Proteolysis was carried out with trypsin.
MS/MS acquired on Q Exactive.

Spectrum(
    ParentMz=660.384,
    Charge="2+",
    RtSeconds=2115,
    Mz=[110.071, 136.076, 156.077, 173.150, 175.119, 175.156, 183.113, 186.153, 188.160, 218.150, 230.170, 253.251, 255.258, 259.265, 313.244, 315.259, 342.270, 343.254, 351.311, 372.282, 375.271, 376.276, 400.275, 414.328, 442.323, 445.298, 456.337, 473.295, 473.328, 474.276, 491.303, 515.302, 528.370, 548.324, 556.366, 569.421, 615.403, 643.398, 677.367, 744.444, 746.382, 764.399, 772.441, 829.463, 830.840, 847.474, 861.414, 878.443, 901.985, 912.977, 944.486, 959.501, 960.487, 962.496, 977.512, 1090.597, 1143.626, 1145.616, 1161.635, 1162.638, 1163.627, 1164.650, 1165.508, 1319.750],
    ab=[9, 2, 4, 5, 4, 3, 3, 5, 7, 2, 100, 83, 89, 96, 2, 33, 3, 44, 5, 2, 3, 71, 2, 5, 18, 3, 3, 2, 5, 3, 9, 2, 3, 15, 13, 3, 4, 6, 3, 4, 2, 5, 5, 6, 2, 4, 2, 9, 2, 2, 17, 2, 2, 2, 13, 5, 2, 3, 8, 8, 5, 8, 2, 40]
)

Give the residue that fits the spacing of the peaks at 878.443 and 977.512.
The match is valine (V): gap 99.069, residue mass 99.068.

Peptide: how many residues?
It has 8 residues.

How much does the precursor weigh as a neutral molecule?
Neutral mass: 1318.753 Da; formula: (m/z − 1.00728) × 2.

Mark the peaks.
230.170 = tag ion, 315.259 = a1, 343.254 = b1, 376.276 = y1, 414.328 = a2, 442.323 = b2, 473.295 = y2-H2O, 474.276 = y2-NH3, 491.303 = y2, 528.370 = a3, 548.324 = y3, 556.366 = b3, 615.403 = a4, 643.398 = b4, 677.367 = y4, 744.444 = a5, 746.382 = y5-H2O, 764.399 = y5, 772.441 = b5, 829.463 = b6, 861.414 = y6-NH3, 878.443 = y6, 944.486 = b7, 959.501 = y7-H2O, 960.487 = y7-NH3, 977.512 = y7, 1319.750 = precursor

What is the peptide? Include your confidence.
[TMT6plex]-IVNSEGN[Deamidated]K[TMT6plex]
Probability: 0.99